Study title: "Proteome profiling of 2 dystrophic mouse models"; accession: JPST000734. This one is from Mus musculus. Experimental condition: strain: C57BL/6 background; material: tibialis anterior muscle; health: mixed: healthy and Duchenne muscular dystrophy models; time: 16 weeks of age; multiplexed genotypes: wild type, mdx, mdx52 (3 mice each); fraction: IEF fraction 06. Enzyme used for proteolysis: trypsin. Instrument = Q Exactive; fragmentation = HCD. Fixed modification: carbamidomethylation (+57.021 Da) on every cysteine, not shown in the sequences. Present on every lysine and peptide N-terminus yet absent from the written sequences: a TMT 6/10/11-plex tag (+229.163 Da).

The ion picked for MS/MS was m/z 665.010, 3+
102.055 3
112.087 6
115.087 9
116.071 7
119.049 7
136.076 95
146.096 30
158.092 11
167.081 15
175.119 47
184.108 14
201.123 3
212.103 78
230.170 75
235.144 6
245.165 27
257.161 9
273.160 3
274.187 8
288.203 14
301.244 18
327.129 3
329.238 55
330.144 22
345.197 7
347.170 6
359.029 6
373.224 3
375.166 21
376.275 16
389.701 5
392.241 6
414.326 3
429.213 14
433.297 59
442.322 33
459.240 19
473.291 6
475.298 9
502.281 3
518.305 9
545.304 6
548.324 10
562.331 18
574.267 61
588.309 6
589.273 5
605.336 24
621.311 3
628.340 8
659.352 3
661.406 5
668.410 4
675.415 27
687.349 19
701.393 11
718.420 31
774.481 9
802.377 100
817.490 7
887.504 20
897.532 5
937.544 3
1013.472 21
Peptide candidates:
#1 GGDDLDPNYVLSSR(cit)VR: 90%
Modifications: citrullination on R14 | Monoisotopic mass: 1992.0115 Da | Backbone bonds with an ion: 11 of 15
Fragment annotation: {"imm. R-NH3": 112.087, "imm. Y": 136.076, "y1-NH3": 158.092, "y1": 175.119, "intact tag": 230.170, "y2-NH3": 257.161, "y2": 274.187, "internal DPN": 327.129, "internal PNY": 375.166, "b3": 459.240, "y4": 518.305, "b4": 574.267, "y5-NH3": 588.309, "y5": 605.336, "a5": 659.352, "b5": 687.349, "y6-NH3": 701.393, "y6": 718.420, "b6": 802.377, "y7": 817.490, "b8": 1013.472}